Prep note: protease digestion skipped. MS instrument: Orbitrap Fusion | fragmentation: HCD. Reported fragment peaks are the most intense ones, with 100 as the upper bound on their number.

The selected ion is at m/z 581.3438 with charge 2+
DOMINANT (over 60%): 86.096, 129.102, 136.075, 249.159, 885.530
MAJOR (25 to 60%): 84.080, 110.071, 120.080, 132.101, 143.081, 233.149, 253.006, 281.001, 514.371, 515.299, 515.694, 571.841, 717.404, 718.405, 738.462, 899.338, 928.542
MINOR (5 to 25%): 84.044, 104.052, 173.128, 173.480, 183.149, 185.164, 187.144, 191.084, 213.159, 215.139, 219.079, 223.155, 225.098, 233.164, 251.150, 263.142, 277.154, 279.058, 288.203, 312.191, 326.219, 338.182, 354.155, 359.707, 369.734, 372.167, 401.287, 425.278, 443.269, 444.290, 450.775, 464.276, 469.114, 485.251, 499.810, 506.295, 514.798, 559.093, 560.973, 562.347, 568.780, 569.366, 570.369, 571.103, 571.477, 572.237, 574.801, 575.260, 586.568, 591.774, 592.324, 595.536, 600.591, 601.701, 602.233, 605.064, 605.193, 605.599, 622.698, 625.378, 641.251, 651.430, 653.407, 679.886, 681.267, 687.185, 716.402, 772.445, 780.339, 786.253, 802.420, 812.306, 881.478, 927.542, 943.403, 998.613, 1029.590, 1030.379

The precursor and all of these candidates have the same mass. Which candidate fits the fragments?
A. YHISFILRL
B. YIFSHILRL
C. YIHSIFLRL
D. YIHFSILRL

Candidate B: YIFSHILRL. Totals of matched b and y ions: 6 for A, 13 for B, 8 for C and 9 for D.

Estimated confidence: 0.99
Peak identities:
immonium L/I: 86.096
immonium H: 110.071
immonium F: 120.080
y1: 132.101
immonium Y: 136.075
a2: 249.159
b2: 277.154
y2: 288.203
y5 2+: 326.219
int. SHI: 338.182
int. FSH-H2O: 354.155
y6 2+: 369.734
int. FSH: 372.167
y3: 401.287
y7 2+: 443.269
int. IFSH: 485.251
y8 2+: 499.810
y4: 514.371
y5: 651.430
y6: 738.462
y7: 885.530
y8: 998.613